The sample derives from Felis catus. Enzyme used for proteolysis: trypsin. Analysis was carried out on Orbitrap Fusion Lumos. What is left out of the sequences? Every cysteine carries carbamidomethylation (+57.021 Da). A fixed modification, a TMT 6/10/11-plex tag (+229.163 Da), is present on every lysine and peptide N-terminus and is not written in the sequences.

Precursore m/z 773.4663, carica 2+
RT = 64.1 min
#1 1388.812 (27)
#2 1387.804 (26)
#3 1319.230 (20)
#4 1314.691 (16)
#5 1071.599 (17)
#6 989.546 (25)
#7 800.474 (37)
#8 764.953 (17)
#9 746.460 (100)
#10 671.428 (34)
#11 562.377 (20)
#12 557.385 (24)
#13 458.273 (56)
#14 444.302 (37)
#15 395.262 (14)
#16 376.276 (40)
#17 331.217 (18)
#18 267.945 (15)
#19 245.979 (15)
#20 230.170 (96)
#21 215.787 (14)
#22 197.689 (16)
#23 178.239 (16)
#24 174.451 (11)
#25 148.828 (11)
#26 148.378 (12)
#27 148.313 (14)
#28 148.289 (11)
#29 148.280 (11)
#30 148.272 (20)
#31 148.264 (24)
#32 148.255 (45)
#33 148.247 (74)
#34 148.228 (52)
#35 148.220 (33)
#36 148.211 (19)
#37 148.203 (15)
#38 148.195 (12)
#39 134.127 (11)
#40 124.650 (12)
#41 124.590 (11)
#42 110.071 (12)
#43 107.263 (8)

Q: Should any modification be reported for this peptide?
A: Modifications to report: none.

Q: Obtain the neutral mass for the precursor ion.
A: Neutral mass: 1544.918 Da; formula: (m/z − 1.00728) × 2.

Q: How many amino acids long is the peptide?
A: A total of 10 residues.

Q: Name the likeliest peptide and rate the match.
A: TLLNEPSSVK 0.99

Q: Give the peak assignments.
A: 230.170 -> intact tag; 331.217 -> b1; 376.276 -> y1; 444.302 -> b2; 557.385 -> b3; 562.377 -> y3; 671.428 -> b4; 746.460 -> y5; 764.953 -> prec-NH3^2; 800.474 -> b5; 989.546 -> y7

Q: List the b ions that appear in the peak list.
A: b1, b2, b3, b4 and b5.

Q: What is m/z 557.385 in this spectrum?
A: The m/z 557.385 peak is b3, meaning the first 3 residues (TLL), charge 1+.

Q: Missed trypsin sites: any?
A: It has none.

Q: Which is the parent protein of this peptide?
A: Prominin 2 (PROM2, A0ABI7XZV1), residues 90 to 99.